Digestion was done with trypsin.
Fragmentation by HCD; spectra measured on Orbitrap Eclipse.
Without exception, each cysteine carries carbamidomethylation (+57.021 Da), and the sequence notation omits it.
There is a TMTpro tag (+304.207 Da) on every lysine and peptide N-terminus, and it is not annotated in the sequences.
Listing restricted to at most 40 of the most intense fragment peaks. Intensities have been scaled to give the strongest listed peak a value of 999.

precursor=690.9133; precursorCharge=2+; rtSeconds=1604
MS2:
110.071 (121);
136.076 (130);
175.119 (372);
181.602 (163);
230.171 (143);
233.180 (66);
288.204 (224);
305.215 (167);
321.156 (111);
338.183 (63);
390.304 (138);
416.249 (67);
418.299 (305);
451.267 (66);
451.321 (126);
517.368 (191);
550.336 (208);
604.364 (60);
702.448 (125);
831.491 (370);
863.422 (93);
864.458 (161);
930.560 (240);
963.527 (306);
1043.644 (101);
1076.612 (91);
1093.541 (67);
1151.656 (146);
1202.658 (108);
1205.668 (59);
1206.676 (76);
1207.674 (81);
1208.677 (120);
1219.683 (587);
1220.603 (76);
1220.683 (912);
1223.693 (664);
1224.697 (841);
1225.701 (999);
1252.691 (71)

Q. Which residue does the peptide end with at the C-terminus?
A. R, arginine.

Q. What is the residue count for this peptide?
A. Number of residues: 9.

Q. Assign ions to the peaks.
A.
175.119  y1 +R
338.183  y2 +Y
451.267  y3 +L
550.336  y4 +V
864.458  y7 +GQE
963.527  y8 +V
418.299  b1 +L
517.368  b2 +V
702.448  b4 +GQ
831.491  b5 +E
930.560  b6 +V
1043.644  b7 +L
321.156  y2-NH3
390.304  a1
136.076  immonium Y
305.215  cleaved tag

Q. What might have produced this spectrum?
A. LVGQEVLYR (confidence 0.99)

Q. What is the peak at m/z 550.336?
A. The m/z 550.336 peak is y4, meaning the last 4 residues (VLYR), charge 1+.

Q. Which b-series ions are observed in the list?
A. b1, b2, b4, b5, b6 and b7.

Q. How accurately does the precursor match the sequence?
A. Compared with the calculated m/z (690.9121), the error amounts to +1.7 ppm.

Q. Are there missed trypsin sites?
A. Count: 0.